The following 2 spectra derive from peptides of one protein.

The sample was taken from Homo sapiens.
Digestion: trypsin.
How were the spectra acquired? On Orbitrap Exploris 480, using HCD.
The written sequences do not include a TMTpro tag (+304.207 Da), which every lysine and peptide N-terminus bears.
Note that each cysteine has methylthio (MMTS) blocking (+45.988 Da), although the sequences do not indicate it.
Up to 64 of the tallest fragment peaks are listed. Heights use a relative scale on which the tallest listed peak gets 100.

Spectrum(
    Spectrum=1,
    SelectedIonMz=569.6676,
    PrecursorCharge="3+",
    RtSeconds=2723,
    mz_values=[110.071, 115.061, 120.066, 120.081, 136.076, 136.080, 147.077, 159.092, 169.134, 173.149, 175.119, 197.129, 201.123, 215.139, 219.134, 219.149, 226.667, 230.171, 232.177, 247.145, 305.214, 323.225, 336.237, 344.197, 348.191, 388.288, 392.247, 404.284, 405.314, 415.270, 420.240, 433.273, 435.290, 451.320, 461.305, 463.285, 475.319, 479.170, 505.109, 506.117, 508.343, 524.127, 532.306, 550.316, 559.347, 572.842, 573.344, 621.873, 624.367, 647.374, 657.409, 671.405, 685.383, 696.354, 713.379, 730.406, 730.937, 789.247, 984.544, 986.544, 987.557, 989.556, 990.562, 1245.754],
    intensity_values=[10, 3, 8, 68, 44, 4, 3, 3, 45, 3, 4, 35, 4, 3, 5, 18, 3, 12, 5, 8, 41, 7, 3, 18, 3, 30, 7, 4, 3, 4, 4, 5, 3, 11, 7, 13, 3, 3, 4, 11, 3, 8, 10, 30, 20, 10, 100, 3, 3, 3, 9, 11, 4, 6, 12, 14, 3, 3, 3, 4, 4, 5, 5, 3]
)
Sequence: SASYKPVFVT
Certainty: near certain, 99%
Close rivals: none
Peak labels: 573.344 (b5++), 120.081 (imm F), 169.134 (internal PV-CO), 136.076 (imm Y), 305.214 (cleaved tag), 197.129 (internal PV), 550.316 (b3), 344.197 (internal PVF), 219.149 (internal VF-CO), 463.285 (b2), 713.379 (b4), 671.405 (b7++), 532.306 (b3-H2O), 120.066 (y1), 247.145 (internal VF), 392.247 (b1), 219.134 (y2), 201.123 (y2-H2O), 685.383 (a4), 621.873 (b6++), 435.290 (a2), 348.191 (y3-H2O)

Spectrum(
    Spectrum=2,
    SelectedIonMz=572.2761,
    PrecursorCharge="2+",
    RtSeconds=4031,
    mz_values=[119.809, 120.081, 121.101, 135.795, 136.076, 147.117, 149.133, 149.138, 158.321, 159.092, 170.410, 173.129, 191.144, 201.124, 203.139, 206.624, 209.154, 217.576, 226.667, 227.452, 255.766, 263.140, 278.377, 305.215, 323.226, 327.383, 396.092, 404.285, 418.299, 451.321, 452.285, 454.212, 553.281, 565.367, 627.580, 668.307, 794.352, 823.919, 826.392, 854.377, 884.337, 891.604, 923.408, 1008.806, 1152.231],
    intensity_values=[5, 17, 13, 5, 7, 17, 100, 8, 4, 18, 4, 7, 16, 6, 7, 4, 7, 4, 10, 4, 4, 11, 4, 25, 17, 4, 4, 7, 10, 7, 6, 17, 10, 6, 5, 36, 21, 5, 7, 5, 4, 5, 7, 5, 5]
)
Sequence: CVDWSIA
Certainty: very likely, 95%
Close rivals: none
Peak labels: 668.307 (b3), 305.215 (cleaved tag), 159.092 (imm W), 454.212 (b1), 553.281 (b2), 203.139 (y2), 923.408 (b5-H2O)

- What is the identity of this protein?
  Staphylococcal nuclease domain-containing protein 1 (SND1, Q7KZF4).

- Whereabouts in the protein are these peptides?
  CVDWSIA (296-302), SASYKPVFVT (679-688).

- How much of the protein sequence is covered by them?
  17 of 910 residues; coverage 2%.